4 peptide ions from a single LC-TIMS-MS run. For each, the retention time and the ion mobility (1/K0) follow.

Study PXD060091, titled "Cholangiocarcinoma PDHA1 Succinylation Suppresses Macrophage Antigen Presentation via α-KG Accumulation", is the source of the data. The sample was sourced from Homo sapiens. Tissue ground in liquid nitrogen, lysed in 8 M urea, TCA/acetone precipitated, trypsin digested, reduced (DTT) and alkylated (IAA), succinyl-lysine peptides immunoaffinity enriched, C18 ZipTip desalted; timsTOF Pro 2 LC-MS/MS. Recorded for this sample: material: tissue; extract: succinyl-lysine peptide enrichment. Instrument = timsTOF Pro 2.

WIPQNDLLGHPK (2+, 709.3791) RT 28.4 min; 1/K0 = 1.005
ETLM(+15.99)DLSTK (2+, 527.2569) RT 16.4 min; 1/K0 = 0.845
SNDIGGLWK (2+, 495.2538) RT 28.7 min; 1/K0 = 0.808
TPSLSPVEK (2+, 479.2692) RT 15.0 min; 1/K0 = 0.805